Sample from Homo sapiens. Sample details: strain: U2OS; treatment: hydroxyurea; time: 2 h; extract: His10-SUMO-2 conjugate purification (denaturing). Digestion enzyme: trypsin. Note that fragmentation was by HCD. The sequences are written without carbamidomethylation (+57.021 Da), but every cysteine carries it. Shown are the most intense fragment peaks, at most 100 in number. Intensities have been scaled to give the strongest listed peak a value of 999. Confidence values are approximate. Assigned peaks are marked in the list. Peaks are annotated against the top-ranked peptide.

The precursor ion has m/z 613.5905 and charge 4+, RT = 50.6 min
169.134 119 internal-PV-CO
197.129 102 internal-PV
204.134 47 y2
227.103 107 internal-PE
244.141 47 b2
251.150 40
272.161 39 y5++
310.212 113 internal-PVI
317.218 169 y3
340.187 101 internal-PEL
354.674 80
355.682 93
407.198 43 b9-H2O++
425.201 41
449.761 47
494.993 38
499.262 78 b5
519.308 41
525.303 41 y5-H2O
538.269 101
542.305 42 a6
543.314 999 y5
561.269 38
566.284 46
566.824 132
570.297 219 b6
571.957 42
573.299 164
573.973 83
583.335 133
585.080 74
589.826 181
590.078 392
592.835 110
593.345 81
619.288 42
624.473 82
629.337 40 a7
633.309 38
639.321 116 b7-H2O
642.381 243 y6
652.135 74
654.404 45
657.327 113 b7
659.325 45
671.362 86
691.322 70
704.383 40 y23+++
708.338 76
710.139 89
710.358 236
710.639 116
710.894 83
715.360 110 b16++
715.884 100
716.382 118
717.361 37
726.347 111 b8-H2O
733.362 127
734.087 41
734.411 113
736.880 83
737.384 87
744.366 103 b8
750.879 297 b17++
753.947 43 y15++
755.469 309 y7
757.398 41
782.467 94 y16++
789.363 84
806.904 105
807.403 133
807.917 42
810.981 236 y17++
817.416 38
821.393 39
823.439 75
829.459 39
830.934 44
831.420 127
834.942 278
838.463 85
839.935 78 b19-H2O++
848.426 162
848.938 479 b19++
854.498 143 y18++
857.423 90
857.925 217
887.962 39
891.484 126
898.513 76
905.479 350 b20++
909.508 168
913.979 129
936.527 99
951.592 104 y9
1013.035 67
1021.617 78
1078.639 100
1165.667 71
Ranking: {"SRPGTASSSGGSIARGAPVIVPELGK": "99%"}
Calculated mass: 2450.3241 Da
Mass error: +3.6 ppm
Intensity explained: 46%
From protein: Nuclear receptor corepressor 2 (NCOR2, Q9Y618)
Species: Homo sapiens
Observed mass: 2450.333 Da